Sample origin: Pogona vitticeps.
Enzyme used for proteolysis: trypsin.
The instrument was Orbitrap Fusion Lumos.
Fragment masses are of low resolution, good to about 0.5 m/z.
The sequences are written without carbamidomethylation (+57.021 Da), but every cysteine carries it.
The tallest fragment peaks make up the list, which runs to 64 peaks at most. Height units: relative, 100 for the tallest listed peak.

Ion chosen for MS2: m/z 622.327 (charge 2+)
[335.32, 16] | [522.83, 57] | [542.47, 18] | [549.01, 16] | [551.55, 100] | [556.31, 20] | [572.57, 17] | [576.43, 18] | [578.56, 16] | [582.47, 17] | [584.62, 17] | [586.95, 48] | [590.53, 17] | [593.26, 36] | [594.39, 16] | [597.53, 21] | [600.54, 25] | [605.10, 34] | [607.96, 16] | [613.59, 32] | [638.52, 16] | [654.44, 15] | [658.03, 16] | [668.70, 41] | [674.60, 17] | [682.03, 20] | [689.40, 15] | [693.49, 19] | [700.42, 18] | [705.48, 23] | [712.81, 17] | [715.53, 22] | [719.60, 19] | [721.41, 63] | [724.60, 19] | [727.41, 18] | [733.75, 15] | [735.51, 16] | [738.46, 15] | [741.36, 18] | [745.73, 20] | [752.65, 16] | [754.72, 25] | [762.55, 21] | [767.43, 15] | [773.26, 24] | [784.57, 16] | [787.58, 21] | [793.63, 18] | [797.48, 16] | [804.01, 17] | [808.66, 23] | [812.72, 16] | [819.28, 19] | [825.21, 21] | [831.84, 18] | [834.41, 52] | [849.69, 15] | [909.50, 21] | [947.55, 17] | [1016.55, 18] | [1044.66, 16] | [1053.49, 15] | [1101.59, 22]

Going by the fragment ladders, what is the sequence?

With a charge of 2+, the precursor at m/z 622.327 amounts to 1242.639 Da as a neutral molecule.

y ladder from the C-terminus, baseline water + proton = 19.018:
y(n) 593.26: +574.24 = a gap of unknown composition
y(n) 721.41: +128.15 = K/Q
y(n) 834.41: +113.00 = L/I
y(n) 947.55: +113.14 = L/I
y(n) 1044.66: +97.11 = P
y(n) 1101.59: +56.93 = G
Mass difference, last y ion to MH+: 142.06 = a mass that would fit A + A

Putting the steps together: [142.06]GPLL(K/Q)[574.24]. This is not a full sequence. Leu and Ile weigh the same, so both are written L.

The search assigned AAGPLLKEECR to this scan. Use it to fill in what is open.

- AA: calculated 142.074, observed 142.06
- EEC[Carbamidomethyl]R: calculated 574.217, observed 574.24
Whole peptide: calculated 1242.639 Da, measured 1242.639.

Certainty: confident, 99%
Ions assigned: 593.26 is y4, 721.41 is y5, 834.41 is y6, 947.55 is y7, 1044.66 is y8, 522.83 is y8(2+), 1101.59 is y9, 551.55 is y9(2+), 586.95 is y10(2+), 909.50 is b9, 762.55 is b8-18, 613.59 is precursor-18(2+), 594.39 is y4 M+1